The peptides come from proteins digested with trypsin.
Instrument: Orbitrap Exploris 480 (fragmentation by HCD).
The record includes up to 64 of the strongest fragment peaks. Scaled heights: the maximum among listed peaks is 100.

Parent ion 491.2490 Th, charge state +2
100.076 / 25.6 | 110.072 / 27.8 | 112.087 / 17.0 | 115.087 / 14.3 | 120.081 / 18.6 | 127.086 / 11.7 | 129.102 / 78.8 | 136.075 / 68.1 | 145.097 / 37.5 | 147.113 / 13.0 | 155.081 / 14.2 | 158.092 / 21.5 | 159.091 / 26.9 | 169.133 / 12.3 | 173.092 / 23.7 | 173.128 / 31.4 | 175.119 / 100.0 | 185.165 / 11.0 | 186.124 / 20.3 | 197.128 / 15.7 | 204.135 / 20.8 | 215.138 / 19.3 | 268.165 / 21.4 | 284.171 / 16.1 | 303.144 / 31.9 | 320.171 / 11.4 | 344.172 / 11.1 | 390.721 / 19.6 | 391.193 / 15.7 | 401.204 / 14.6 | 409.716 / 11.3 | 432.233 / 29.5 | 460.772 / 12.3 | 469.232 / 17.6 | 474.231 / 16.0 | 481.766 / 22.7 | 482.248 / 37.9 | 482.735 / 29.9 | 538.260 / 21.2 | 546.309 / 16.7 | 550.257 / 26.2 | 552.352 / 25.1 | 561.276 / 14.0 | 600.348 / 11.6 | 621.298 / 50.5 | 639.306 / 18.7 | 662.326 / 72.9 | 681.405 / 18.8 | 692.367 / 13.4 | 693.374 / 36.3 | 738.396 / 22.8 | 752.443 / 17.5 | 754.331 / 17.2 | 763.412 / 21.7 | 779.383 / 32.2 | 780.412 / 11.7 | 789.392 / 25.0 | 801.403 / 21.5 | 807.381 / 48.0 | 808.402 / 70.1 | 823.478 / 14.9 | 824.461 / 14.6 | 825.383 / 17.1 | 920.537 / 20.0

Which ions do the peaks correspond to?
- 175.119: y1
- 432.233: y3
- 561.276: y4
- 662.326: y5
- 409.716: y6^2
- 320.171: b2
- 550.257: b4
- 621.298: b5
- 807.381: b6
- 158.092: y1-NH3
- 344.172: y2-NH3
- 801.403: y6-NH3
- 401.204: y6-NH3^2
- 303.144: b2-NH3
- 779.383: a6
- 482.248: prec-H2O^2
- 482.735: prec-NH3^2
- 112.087: imm. R-NH3
- 136.075: imm. Y
- 159.091: imm. W

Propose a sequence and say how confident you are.
YRTEAWR (confidence 99%)
Probably mixed in: VGKPVAPAAGQLVHK (3+, m/z 491.30): y1 147.113, y2 284.171, b6 552.352, y6 681.405, y7 752.443, y8 823.478